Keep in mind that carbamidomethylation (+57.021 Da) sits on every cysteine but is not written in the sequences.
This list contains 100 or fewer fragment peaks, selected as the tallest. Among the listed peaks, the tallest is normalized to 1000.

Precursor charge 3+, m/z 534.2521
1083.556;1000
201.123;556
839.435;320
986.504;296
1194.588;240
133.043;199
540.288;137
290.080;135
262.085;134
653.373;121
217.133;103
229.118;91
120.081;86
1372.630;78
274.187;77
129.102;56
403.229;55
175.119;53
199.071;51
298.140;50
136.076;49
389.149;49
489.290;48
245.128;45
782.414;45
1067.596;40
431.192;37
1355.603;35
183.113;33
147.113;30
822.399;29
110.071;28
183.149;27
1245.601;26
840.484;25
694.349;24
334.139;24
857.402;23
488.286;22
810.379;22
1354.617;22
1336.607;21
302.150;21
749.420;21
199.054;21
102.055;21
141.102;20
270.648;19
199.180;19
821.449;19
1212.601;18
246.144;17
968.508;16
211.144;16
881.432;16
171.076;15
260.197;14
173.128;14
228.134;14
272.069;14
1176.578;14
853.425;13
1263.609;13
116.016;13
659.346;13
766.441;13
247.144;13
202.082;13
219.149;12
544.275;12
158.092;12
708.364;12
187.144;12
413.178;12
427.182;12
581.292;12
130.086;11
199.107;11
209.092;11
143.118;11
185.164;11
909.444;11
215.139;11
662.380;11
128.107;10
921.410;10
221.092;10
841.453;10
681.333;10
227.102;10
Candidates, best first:
1) DLCEPFGELHEVR (weak)
2) DLCEPFGEIHEVR (weak)
Neutral mass: 1599.734 Da
Ion assignments (first sequence): 175.119 (y(1)), 274.187 (y(2)), 403.229 (y(3)), 540.288 (y(4)), 270.648 (y(4)^2+), 653.373 (y(5)), 782.414 (y(6)), 839.435 (y(7)), 986.504 (y(8)), 1083.556 (y(9)), 1212.601 (y(10)), 1372.630 (y(11)), 229.118 (b(2)), 389.149 (b(3)), 158.092 (y(1)-17), 1194.588 (y(10)-18), 1354.617 (y(11)-18), 1355.603 (y(11)-17), 201.123 (a(2)), 199.107 (int(EP-28)), 209.092 (int(EP-18)), 217.133 (int(PF-28)), 227.102 (int(EP)), 245.128 (int(PF)), 262.085 (int(CE-28)), 272.069 (int(CE-18)), 290.080 (int(CE)), 302.150 (int(PFG)), 334.139 (int(FGE)), 431.192 (int(EPFG)), 544.275 (int(PFGEL)), 681.333 (int(PFGELH)), 102.055 (Imm-E), 110.071 (Imm-H), 120.081 (Imm-F), 133.043 (Imm-C(cam))

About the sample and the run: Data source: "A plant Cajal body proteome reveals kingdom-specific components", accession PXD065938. The specimen is from Nicotiana benthamiana. The sample: material: leaf nuclear fractions and isolated Cajal bodies; extract: fluorescence-activated sorted nuclei and particles, crosslink reversed; method: label-free, Orbitrap Exploris 480, top20 HCD; pooled peak list. Enzyme used for proteolysis: trypsin. Fragment m/z values are singly charged equivalents where a charge could be assigned, and as recorded otherwise.